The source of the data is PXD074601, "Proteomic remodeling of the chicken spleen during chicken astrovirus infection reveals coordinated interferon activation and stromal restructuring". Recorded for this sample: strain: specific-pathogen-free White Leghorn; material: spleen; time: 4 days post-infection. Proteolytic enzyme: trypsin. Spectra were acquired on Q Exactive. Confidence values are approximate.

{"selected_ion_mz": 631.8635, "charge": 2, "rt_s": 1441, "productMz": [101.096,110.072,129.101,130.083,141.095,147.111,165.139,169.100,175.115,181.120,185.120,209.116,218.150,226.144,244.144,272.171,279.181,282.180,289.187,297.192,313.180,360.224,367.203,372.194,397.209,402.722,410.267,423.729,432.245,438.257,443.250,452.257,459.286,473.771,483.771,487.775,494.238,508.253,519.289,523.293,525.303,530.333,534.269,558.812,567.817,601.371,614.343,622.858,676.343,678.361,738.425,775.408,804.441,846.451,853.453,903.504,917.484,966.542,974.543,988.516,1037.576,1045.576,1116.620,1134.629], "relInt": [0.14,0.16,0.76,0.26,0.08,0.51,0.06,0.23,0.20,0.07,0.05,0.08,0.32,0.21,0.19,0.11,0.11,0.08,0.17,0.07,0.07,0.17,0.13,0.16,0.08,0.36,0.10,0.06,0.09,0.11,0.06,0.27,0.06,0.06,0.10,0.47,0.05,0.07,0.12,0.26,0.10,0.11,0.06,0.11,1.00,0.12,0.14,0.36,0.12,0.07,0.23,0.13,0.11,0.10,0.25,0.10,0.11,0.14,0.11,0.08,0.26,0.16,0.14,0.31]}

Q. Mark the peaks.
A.
147.111	y1 +K
218.150	y2 +A
289.187	y3 +A
360.224	y4 +A
530.333	y6 +AV
601.371	y7 +A
738.425	y8 +H
853.453	y9 +D
966.542	y10 +I
483.771	y10^2
1037.576	y11 +A
519.289	y11^2
1134.629	y12 +P
567.817	y12^2
297.192	b3 +KPA
525.303	b5 +ID
367.203	b7^2 +HA
804.441	b8 +A
402.722	b8^2
903.504	b9 +V
452.257	b9^2
974.543	b10 +A
487.775	b10^2
1045.576	b11 +A
523.293	b11^2
1116.620	b12 +A
558.812	b12^2
129.101	y1-18
279.181	b3-18
443.250	b9-18^2
622.858	precursor-18^2
282.180	internal-PAI
397.209	internal-PAID
534.269	internal-PAIDH
110.072	Imm-H

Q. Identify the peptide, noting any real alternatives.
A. KPAIDHAAVAAAK, probability 99%

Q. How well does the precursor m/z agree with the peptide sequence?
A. The computed m/z is 631.8644; the error is therefore -1.4 ppm.

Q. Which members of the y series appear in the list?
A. y1, y2, y3, y4, y6, y7, y8, y9, y10, y11 and y12.

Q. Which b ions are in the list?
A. b3, b5, b7, b8, b9, b10, b11 and b12.

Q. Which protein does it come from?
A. Tudor-interacting repair regulator protein (NUDT16L1, Q9IAY5), residues 222 to 234.